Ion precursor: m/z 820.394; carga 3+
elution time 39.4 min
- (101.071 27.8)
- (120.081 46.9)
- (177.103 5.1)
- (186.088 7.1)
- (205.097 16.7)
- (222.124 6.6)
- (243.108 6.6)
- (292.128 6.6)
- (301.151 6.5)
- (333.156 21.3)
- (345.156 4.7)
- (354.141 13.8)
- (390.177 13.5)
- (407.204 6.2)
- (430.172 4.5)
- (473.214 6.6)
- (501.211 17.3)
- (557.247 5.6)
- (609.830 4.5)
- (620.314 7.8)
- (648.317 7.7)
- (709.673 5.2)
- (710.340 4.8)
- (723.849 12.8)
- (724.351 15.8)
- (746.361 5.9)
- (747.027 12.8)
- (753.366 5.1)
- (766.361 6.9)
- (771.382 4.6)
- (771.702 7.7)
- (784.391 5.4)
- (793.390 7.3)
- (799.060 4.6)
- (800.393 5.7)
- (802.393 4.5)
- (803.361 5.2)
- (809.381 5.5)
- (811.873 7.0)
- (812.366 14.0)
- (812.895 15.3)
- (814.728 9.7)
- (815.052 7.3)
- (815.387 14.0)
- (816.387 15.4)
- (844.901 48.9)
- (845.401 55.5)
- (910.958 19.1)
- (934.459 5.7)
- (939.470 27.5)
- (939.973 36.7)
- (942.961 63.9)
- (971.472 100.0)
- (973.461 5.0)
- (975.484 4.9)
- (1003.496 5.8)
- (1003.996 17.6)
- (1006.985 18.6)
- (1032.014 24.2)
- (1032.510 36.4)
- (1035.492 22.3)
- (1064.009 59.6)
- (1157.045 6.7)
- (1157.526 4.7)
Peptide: FGQGGAGPVGGQGPRGM[Oxidation]GPGTPAGYGR, probability 0.90
Mods: oxidation on M17
Chemical formula: C104H159N35O33S
Calculated mass: 2458.1560 Da
Bonds covered: 10 of 26
From protein: Splicing factor, proline- and glutamine-rich (SFPQ, P23246)
Protein positions: 667-693
Species: Homo sapiens
Precursor neutral mass: 2458.160 Da
Order taken from the database: F1-G2, P8-V9, G11-Q12, G13-T21, P22-R27
Interpreted peaks: 971.47: y21++ | 942.96: y20++ | 1064.01: y24++ | 845.40: y18++ 13C | 844.90: y18++ | 120.08: immonium F | 939.97: y21-CH4SO++ 13C | 1032.51: y24-CH4SO++ 13C | 101.07: immonium Q | 939.47: y21-CH4SO++ | 1032.01: y24-CH4SO++ | 1035.49: y23++ | 333.16: b3+ | 910.96: y20-CH4SO++ | 1006.99: y22++ | 501.21: b6-NH3+ | 205.10: b2+ | 724.35: y15++ 13C | 816.39: y17++ | 812.90: y18-CH4SO++ | 390.18: b4+ | 723.85: y15++ | 620.31: y6+ | 186.09: int(GQ) | 292.13: int(AGY) | 243.11: int(GQG) | 1003.50: y23-CH4SO++ | 557.25: b7-H2O+ | 784.39: y17-CH4SO++ | 709.67: y24+++ | 753.37: b9-H2O+ | 177.10: a2+ | 771.38: b9+ | 799.06: p-CH4SO+++ | 430.17: b5-NH3+

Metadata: Source organism: Homo sapiens. Sample details: strain: K562; material: nuclear fraction; extract: total protein; method: nanoLC-MS/MS Q Exactive Plus, data-dependent; fraction: unfractionated. Digestion protease: trypsin. MS/MS fragmentation: HCD.